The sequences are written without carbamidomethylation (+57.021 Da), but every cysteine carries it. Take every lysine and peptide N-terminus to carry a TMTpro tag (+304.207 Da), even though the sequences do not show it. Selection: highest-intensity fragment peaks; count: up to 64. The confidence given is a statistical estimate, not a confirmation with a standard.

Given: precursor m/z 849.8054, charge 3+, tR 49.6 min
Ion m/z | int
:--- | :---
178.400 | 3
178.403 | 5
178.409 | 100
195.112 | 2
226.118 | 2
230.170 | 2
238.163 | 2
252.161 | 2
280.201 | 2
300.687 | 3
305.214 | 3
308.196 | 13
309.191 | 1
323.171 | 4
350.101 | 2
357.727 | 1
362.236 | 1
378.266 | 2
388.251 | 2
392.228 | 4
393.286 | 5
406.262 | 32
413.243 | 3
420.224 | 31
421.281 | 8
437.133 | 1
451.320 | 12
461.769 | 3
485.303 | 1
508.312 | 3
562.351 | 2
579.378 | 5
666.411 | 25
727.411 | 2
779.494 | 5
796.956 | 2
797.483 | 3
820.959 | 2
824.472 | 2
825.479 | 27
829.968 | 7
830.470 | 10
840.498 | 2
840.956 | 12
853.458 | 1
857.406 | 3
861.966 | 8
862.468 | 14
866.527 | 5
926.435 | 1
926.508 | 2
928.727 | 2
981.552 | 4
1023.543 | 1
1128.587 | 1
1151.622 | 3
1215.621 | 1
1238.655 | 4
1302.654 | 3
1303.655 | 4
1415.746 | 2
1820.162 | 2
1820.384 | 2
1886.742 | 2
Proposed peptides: {"TPPPQPPLISSM[Oxidation]DSISQK": "99%"}
Mass error: +1.3 ppm
Cleavages seen: 12 of 17
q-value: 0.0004
Source protein: Ankyrin repeat and SAM domain-containing protein 1A (ANKS1A, Q92625)
Species: Homo sapiens
Neutral mass: 2546.394 Da
Assignments: 305.214 -> intact tag, 308.196 -> internal PPL, 323.171 -> internal PPQ, 350.101 -> internal SM[Oxidation]D, 378.266 -> a1, 406.262 -> b1, 420.224 -> internal PPPQ, 421.281 -> internal PPLI, 437.133 -> internal SSM[Oxidation]D, 451.320 -> y1, 485.303 -> b2-18, 508.312 -> internal PPLIS, 562.351 -> y2-17, 579.378 -> y2, 666.411 -> y3, 779.494 -> y4, 797.483 -> a5, 825.479 -> b5, 829.968 -> y13-64^2, 830.470 -> y13-64^2 iso1, 853.458 -> y13-17^2, 861.966 -> y13^2, 862.468 -> y13^2 iso1, 866.527 -> y5, 981.552 -> y6, 1128.587 -> y7, 1151.622 -> y8-64, 1215.621 -> y8, 1238.655 -> y9-64, 1302.654 -> y9, 1303.655 -> y9 iso1, 1415.746 -> y10

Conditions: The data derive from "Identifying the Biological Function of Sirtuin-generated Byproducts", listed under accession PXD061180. The sample originates from Homo sapiens. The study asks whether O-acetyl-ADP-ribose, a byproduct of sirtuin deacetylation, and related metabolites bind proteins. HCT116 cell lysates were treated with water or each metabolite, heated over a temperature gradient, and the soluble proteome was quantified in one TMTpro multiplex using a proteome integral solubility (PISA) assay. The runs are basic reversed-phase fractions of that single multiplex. Conditions of this sample: strain: HCT116; material: cell lysate; extract: soluble fraction after 48-58 °C heat gradient; multiplexed treatments: water control, O-acetyl-ADP-ribose, ADP-ribose, nicotinamide, NAD, AMP (1 mM each). The digestion used trypsin. These are HCD spectra acquired on Orbitrap Fusion Lumos.